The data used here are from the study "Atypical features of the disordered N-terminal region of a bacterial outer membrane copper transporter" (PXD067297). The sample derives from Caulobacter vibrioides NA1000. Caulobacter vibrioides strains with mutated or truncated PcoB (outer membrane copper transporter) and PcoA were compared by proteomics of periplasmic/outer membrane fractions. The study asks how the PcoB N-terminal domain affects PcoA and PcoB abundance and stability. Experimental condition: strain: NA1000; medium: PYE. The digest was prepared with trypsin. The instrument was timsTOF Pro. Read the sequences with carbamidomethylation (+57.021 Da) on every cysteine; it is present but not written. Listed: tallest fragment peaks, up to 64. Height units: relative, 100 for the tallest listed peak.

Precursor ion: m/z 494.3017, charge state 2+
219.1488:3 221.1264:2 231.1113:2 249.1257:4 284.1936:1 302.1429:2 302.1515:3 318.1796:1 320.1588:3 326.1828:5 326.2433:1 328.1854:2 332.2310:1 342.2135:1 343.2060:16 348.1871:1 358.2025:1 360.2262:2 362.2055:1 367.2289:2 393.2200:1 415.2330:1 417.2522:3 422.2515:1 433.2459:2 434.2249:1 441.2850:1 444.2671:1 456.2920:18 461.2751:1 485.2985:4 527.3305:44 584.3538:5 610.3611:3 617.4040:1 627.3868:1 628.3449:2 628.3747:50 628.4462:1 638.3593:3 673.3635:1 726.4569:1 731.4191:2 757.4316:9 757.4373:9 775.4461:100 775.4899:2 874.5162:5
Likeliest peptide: LVFTALPAR 99%
Chemical formula: C47H78N12O11
Calculated monoisotopic mass: 986.5913 Da
Share of listed intensity explained: 81%
Bond coverage: 6 of 8
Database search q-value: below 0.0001
From protein: glutathione transferase (CCNA_02936, A0A0H3CAC6)
Protein positions: 113-121
Organism: Caulobacter vibrioides
Precursor neutral mass: 986.589 Da
Peak labels: 302.15: internal FTA-18, 320.16: internal FTA, 326.18: y3-17, 332.23: a3, 342.21: b3-18, 343.21: y3, 360.23: b3, 433.25: internal FTAL, 456.29: y4, 461.28: b4, 485.30: parent-18^2+, 527.33: y5, 610.36: y6-18, 627.39: b6-18, 628.37: y6, 757.44: y7-18, 775.45: y7, 874.52: y8